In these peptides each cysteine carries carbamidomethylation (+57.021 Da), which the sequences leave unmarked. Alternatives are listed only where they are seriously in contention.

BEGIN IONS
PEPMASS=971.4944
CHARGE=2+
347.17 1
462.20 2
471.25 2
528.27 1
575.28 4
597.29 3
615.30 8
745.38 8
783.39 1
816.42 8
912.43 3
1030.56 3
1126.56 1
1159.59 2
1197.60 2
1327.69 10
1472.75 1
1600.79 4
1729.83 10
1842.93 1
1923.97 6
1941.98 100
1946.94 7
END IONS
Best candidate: VIEEGSPAEK[+86.0368]AGLLDGDR (high)
Elemental formula: C82H136N22O32; Precursor mass error: +2.6 ppm; Intensity explained: 92%
Fragment matches: 347.17 y3 +GDR, 462.20 y4 +D, 575.28 y5 +L, 745.38 y7 +GL, 816.42 y8 +A, 1030.56 y9 +K[+86.0368], 1159.59 y10 +E, 1327.69 y12 +PA, 1600.79 y15 +EGS, 1729.83 y16 +E, 471.25 b4, 528.27 b5 +G, 615.30 b6 +S, 783.39 b8 +PA, 912.43 b9 +E, 1126.56 b10 +K[+86.0368], 1197.60 b11 +A, 597.29 b6-H2O, 1941.98 parent

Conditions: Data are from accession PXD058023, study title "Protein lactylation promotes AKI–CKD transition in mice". The sample was sourced from Mus musculus. Sample conditions: material: kidney. Proteins were digested with trypsin. Note that the instrument was timsTOF Pro. The peak lists were processed by MaxQuant, which moves fragments of known charge to their 1+ m/z.